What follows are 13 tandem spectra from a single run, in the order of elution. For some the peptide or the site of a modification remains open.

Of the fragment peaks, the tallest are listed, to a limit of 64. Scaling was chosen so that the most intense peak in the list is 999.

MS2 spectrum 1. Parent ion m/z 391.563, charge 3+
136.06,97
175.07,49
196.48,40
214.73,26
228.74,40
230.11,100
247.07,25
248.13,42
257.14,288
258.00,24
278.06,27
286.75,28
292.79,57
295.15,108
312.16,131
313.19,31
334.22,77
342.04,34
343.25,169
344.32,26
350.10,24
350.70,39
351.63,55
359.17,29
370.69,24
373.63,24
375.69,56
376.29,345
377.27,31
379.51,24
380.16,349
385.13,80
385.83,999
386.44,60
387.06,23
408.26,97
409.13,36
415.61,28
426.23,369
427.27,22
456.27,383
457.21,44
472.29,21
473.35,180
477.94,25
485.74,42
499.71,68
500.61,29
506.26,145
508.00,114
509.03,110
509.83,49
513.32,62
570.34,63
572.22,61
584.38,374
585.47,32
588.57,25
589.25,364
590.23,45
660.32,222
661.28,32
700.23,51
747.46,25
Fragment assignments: 175.07 y1; 312.16 y2; 426.23 y3; 589.25 y4; 359.17 y5 2+; 343.25 b1; 456.27 b2; 584.38 b3; 747.46 b4; 408.26 y3-H2O; 295.15 y4 2+ or y2-NH3; 385.83 precursor-H2O 3+; 136.06 immonium Y; 409.13 y3-H2O isotope; 427.27 y3 isotope; 457.21 b2 isotope; 585.47 b3 isotope; 590.23 y4 isotope
Top candidate: [TMT6plex]-LLQYNHR
Confidence in the match: 0.99

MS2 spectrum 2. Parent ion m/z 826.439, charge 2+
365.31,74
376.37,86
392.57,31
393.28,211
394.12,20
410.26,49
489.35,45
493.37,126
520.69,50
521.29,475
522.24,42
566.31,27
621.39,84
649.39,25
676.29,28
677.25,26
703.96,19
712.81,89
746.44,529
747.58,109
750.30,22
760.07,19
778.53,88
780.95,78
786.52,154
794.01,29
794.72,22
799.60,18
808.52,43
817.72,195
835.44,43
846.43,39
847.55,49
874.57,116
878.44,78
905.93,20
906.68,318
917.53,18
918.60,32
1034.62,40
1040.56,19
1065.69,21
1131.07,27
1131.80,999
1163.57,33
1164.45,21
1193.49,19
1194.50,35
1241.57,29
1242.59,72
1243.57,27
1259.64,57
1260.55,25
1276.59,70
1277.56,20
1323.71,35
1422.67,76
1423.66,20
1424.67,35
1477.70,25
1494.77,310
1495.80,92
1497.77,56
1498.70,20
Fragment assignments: 376.37 y1; 489.35 y2; 649.39 y3; 746.44 y4; 874.57 y6; 1034.62 y7; 1131.80 y8; 566.31 y8 2+; 393.28 b1; 521.29 b2; 778.53 b4; 835.44 b5; 906.68 b6; 1163.57 b8; 1276.59 b9; 1242.59 y9-NH3; 365.31 a1; 493.37 a2; 750.30 a4; 394.12 b1 isotope; 522.24 b2 isotope; 747.58 y4 isotope; 1164.45 b8 isotope; 1243.57 y9-NH3 isotope; 1277.56 b9 isotope
Top candidate: [TMT6plex]-YQPC[Carbamidomethyl]GAPC[Carbamidomethyl]LK[TMT6plex]
Confidence in the match: 0.99

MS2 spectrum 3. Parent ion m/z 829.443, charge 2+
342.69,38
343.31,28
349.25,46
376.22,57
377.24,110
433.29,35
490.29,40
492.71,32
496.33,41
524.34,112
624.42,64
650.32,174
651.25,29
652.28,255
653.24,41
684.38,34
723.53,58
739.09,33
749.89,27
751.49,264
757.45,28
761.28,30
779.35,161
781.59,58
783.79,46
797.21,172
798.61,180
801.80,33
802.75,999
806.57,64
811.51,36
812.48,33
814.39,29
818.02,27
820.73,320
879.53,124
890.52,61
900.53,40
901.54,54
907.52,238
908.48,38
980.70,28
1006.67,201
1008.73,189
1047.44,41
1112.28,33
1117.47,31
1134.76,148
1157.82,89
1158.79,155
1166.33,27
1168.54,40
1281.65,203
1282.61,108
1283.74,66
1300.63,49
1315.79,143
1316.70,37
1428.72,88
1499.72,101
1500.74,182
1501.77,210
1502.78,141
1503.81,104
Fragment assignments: 376.22 y1; 490.29 y2; 650.32 y3; 779.35 y4; 907.52 y5; 1006.67 y6; 1134.76 y7; 1281.65 y8; 377.24 b1; 524.34 b2; 652.28 b3; 751.49 b4; 879.53 b5; 1168.54 b7; 890.52 y5-NH3; 349.25 a1; 496.33 a2; 624.42 a3; 723.53 a4; 820.73 precursor-H2O 2+; 651.25 y3 isotope; 653.24 b3 isotope; 908.48 y5 isotope
Top candidate: [TMT6plex]-FFQVQEC[Carbamidomethyl]NK[TMT6plex]
Confidence in the match: 0.99

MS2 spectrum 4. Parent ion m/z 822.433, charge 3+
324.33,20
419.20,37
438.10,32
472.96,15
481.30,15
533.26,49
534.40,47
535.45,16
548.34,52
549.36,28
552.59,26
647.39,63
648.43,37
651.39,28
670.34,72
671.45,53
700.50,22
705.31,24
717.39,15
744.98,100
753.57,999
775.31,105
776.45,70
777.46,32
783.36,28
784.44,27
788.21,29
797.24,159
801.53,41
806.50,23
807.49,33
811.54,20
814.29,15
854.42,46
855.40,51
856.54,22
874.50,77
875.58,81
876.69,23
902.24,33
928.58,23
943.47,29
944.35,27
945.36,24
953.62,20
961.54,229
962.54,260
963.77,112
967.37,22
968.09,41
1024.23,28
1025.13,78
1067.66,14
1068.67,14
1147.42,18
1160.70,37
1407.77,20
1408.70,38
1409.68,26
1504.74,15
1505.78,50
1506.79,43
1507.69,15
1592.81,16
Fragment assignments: 419.20 y3; 533.26 y4; 670.34 y5; 783.36 y6; 854.42 y7; 953.62 y8; 1067.66 y9; 1407.77 y12; 1504.74 y13; 548.34 b4; 647.39 b5; 775.31 b6; 874.50 b7; 961.54 b8; 806.50 b14 2+; 1024.23 b18 2+; 943.47 b8-H2O; 797.24 b14-H2O 2+
Top candidate: [TMT6plex]-GFGGVQVSPPNENVAIHNPFR
Confidence in the match: 0.99

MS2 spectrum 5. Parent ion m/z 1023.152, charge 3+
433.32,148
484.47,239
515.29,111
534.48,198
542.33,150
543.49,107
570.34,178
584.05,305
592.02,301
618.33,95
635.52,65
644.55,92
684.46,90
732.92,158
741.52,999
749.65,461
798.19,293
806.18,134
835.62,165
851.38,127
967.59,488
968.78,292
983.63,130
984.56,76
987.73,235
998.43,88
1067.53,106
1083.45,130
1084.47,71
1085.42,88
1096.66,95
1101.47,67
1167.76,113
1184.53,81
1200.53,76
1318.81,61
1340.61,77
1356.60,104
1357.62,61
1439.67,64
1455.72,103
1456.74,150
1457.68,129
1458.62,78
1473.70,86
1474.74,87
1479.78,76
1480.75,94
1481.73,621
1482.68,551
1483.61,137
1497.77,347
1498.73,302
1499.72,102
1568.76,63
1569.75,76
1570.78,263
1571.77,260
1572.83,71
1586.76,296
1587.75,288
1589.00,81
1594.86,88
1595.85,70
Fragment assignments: no ion series assigned
Top candidate: none found

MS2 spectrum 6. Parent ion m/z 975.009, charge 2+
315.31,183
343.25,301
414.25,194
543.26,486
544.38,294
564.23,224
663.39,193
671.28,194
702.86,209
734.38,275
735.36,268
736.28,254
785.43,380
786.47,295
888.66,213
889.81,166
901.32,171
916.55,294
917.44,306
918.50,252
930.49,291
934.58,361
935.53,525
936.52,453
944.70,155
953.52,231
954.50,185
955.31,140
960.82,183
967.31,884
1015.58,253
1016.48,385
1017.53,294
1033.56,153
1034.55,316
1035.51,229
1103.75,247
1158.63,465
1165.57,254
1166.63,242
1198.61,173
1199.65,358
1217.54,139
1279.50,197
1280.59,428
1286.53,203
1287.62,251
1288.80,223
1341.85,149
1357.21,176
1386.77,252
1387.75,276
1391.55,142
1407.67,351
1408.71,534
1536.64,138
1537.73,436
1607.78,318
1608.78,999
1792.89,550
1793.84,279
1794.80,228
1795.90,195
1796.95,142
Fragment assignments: 564.23 y5; 663.39 y6; 734.38 y7; 934.58 y9; 1033.56 y10; 343.25 b1; 414.25 b2; 543.26 b3; 671.28 b4; 785.43 b5; 916.55 b6; 1015.58 b7; 1286.53 b10; 1198.61 b9-NH3; 315.31 a1
Top candidate: [TMT6plex]-IAEQNMVSIAVGC[Carbamidomethyl]ATR
Confidence in the match: 0.99

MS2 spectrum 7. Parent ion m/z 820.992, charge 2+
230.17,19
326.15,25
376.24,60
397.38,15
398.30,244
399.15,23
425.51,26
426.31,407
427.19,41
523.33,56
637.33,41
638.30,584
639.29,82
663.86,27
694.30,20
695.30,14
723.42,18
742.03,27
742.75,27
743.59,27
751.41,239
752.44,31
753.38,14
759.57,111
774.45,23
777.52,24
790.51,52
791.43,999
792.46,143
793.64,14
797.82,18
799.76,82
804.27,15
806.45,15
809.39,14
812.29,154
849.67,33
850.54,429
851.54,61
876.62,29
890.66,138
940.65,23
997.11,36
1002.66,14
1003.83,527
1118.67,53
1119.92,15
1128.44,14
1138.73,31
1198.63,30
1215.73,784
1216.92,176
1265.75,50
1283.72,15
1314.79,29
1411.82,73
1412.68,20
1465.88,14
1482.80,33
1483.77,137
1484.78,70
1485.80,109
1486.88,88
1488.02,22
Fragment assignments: 376.24 y1; 637.33 y3; 694.30 y4; 791.43 y5; 890.66 y6; 1003.83 y7; 1215.73 y9; 1314.79 y10; 426.31 b2; 638.30 b4; 751.41 b5; 850.54 b6; 1265.75 b10; 774.45 y5-NH3; 1198.63 y9-NH3; 398.30 a2; 812.29 precursor-H2O 2+; 427.19 b2 isotope; 639.29 b4 isotope; 752.44 b5 isotope; 792.46 y5 isotope; 851.54 b6 isotope; 1216.92 y9 isotope
Top candidate: [TMT6plex]-PVPDLVPGNFK[TMT6plex]
Confidence in the match: 0.99

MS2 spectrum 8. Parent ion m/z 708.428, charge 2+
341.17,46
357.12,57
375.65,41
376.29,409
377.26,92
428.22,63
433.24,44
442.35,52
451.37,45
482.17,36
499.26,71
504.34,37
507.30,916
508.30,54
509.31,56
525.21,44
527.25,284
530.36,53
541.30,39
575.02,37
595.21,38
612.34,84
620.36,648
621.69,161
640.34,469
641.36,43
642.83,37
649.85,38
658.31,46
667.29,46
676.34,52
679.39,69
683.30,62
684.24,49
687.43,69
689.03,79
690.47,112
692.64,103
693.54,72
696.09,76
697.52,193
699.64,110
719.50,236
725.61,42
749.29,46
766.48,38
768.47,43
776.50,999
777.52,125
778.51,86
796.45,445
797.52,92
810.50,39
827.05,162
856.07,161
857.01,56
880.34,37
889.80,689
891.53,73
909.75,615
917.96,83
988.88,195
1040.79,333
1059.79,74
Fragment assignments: 376.29 y1; 507.30 y2; 620.36 y3; 719.50 y4; 776.50 y5; 889.80 y6; 1059.79 y8; 530.36 y8 2+; 357.12 b4; 428.22 b5; 527.25 b6; 640.34 b7; 697.52 b8; 796.45 b9; 909.75 b10; 1040.79 b11; 509.31 b6-H2O; 679.39 b8-H2O; 891.53 b10-H2O; 499.26 a6; 612.34 a7; 768.47 a9; 699.64 precursor-H2O 2+; 377.26 y1 isotope; 508.30 y2 isotope; 641.36 b7 isotope; 777.52 y5 isotope; 797.52 b9 isotope
Top candidate: ADGLAVIGVLMK[TMT6plex]
Confidence in the match: 0.99

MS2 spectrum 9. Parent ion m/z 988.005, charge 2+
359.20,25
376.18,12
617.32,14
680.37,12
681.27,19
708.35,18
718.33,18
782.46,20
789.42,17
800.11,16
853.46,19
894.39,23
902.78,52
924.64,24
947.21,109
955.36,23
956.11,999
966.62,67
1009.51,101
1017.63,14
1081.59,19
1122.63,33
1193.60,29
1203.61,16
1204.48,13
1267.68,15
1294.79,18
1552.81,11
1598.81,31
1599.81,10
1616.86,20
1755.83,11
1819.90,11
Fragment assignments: 782.46 y5; 966.62 y7; 359.20 b1; 708.35 b3; 894.39 b4; 1009.51 b5; 1122.63 b6; 1193.60 b7; 1598.81 y11-H2O; 680.37 a3
Top candidate: [TMT6plex]-EW[Oxidation]FWDLATGTM[Oxidation]K[TMT6plex]
Confidence in the match: 0.70

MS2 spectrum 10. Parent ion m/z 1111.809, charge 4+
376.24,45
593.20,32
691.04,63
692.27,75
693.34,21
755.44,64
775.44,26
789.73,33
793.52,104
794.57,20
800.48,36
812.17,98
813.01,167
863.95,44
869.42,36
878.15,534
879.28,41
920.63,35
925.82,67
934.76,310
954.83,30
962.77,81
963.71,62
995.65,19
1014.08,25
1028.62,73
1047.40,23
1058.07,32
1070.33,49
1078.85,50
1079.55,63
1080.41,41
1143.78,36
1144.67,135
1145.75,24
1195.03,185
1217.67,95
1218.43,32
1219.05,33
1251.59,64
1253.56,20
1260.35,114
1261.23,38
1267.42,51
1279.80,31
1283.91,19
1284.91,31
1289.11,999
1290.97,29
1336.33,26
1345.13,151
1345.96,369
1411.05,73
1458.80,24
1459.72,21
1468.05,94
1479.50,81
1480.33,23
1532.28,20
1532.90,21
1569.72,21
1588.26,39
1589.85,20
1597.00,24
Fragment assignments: 376.24 y1; 1569.72 y10; 1195.03 y18 2+; 1260.35 y19 2+; 1289.11 y20 2+; 1345.13 y21 2+; 1468.05 y23 2+; 1532.28 y24 2+; 1217.67 y30 3+; 593.20 b3; 692.27 b4; 793.52 b5; 755.44 b12 2+; 812.17 b13 2+; 878.15 b14 2+; 934.76 b15 2+; 962.77 b16 2+; 1028.62 b17 2+; 775.44 b5-H2O; 693.34 b4 isotope; 794.57 b5 isotope
Top candidate: [TMT6plex]-HLIVTPSGC[Carbamidomethyl]GEQ[Deamidated]NMIGMTPTVIAVHYLDETEQWEK[TMT6plex] at M+1
Confidence in the match: 0.50
Next best: [TMT6plex]-HLIVTPSGC[Carbamidomethyl]GEQN[Deamidated]MIGMTPTVIAVHYLDETEQWEK[TMT6plex] at M+1 - 0.35

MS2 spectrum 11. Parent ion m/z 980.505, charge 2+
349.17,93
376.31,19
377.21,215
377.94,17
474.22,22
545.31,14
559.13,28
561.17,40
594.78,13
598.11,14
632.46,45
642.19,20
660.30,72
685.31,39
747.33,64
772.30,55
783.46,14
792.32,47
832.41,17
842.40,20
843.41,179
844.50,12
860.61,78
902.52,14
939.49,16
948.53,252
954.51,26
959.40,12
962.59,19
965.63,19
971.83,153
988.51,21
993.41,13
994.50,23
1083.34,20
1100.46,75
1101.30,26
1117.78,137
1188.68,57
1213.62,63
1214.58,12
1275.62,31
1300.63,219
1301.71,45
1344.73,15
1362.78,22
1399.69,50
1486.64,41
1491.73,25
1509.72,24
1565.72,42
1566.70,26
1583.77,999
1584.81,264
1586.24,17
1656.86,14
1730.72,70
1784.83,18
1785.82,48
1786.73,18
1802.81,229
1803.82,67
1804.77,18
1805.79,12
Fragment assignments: 685.31 y5; 772.30 y6; 843.41 y7; 1100.46 y9; 1213.62 y10; 1300.63 y11; 1399.69 y12; 1486.64 y13; 1583.77 y14; 792.32 y14 2+; 377.21 b1; 474.22 b2; 660.30 b4; 747.33 b5; 860.61 b6; 988.51 b7; 1117.78 b8; 1188.68 b9; 1275.62 b10; 1362.78 b11; 1509.72 b12; 1656.86 b13; 1785.82 b14; 954.51 y8-H2O; 1565.72 y14-H2O; 842.40 b6-H2O; 1344.73 b11-H2O; 1491.73 b12-H2O; 349.17 a1; 632.46 a4; 971.83 precursor-H2O 2+; 844.50 y7 isotope; 1101.30 y9 isotope; 1214.58 y10 isotope; 1301.71 y11 isotope; 1584.81 y14 isotope; 1786.73 b14 isotope
Top candidate: [TMT6plex]-FPSVSLQEASSFFQ[Deamidated]R
Confidence in the match: 0.99

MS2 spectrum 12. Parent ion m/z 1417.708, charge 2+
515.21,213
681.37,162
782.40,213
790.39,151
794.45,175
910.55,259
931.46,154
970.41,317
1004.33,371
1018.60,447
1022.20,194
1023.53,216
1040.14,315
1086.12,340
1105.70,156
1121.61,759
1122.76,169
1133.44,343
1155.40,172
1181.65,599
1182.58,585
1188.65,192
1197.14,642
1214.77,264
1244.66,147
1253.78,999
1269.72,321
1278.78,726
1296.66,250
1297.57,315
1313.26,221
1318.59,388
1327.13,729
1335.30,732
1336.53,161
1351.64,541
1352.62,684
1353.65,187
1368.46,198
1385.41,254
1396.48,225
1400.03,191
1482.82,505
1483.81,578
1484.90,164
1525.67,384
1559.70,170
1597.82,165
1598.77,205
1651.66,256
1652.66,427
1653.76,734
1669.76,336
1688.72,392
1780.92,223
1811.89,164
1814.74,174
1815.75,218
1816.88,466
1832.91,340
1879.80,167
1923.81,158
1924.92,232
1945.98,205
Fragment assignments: 681.37 y4; 782.40 y5; 910.55 y6; 1023.53 y7; 1181.65 y9; 1296.66 y10; 1482.82 y11; 1597.82 y12; 1815.75 y14; 515.21 b2; 790.39 b5; 1018.60 b7; 1105.70 b8; 1351.64 b10; 1652.66 b12; 1923.81 b15; 1483.81 y11 isotope; 1924.92 b15 isotope
Top candidate: [TMT6plex]-WVSTSVESMDWDSAIQTGFTK[TMT6plex] at M+1
Confidence in the match: 0.99

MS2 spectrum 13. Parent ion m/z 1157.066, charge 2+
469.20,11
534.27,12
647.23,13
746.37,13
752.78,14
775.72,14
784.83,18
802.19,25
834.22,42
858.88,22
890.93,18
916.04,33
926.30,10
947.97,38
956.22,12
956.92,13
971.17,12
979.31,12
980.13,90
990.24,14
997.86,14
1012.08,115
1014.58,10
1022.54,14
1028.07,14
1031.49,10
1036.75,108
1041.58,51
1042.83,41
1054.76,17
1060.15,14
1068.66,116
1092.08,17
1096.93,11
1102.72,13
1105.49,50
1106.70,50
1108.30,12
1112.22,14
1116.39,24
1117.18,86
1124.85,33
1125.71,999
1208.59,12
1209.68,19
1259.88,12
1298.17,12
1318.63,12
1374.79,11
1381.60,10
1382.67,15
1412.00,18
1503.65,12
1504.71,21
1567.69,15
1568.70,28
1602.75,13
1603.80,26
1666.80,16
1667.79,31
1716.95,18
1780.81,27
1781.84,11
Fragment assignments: 1780.81 y15; 1105.49 b7; 1781.84 y15 isotope
Top candidate: [TMT6plex]-RM[Oxidation]PC[Carbamidomethyl]AEDYLSVVLNQLC[Carbamidomethyl]
Confidence in the match: 0.80

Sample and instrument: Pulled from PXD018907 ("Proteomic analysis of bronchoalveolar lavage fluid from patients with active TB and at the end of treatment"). Sample from Homo sapiens. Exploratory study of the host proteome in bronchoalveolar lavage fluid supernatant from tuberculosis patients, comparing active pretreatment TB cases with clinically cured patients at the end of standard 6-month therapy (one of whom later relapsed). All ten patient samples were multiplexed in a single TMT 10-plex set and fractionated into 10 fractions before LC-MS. Sample conditions: material: bronchoalveolar lavage fluid supernatant; mixed groups: active TB pretreatment and end of treatment in one TMT set; extract: albumin and IgG depleted, C18 StageTip fractionated peptides; fraction: fraction 7. Digest: trypsin. Fragment spectra were generated by CID and measured on Orbitrap Fusion Lumos. Low-resolution MS/MS; allow 0.5 m/z on fragment masses.